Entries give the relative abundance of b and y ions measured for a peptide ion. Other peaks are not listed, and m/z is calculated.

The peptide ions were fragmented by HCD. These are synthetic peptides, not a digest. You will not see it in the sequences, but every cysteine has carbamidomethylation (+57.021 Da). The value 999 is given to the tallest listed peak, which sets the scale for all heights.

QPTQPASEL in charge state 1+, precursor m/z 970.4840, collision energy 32
226.119 65 b2
327.166 401 b3
348.177 88 y3
419.214 119 y4
455.225 165 b4
516.266 999 y5
623.315 35 b6
644.325 49 y6
710.347 16 b7
839.389 97 b8
842.425 32 y8

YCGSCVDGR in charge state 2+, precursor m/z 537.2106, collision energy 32
175.119 14 y1
232.140 220 y2
303.637 8 y5 2+
324.101 168 b2
347.167 77 y3
381.123 20 b3
446.236 55 y4
455.679 164 y8 2+
468.155 8 b4
606.266 101 y5
693.298 124 y6
750.320 999 y7
842.281 4 b7
910.351 210 y8

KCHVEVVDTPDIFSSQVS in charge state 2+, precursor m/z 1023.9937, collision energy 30
106.050 70 y1
205.118 119 y2
333.177 146 y3
525.260 359 b4
534.761 235 b9 2+
640.801 999 b11 2+
654.303 401 b5
654.309 401 y6
697.343 960 b12 2+
753.371 699 b6
770.877 712 b13 2+
814.393 516 b14 2+
852.440 696 b7
921.938 456 b16 2+
967.467 710 b8
971.472 449 b17 2+
979.473 198 y9
1068.514 788 b9
1280.594 297 b11
1393.678 419 b12
1393.685 419 y13

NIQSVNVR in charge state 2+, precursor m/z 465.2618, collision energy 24
175.119 24 y1
228.134 250 b2
244.153 2 y4 2+
274.187 19 y2
351.698 53 y6 2+
356.193 62 b3
388.230 70 y3
408.240 47 y7 2+
443.225 11 b4
487.299 60 y4
542.293 1 b5
574.331 405 y5
656.336 1 b6
702.389 999 y6
755.405 2 b7
815.473 5 y7

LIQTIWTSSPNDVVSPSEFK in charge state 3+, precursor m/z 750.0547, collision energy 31
147.113 467 y1
227.175 287 b2
294.181 368 y2
355.234 193 b3
456.282 274 b4
510.256 126 y4
607.309 864 y5
609.804 172 y11 2+
694.341 999 y6
793.409 815 y7
892.477 240 y8
1007.504 158 y9
1068.036 68 y19 2+
1121.547 151 y10
1241.652 101 b11
1305.632 73 y12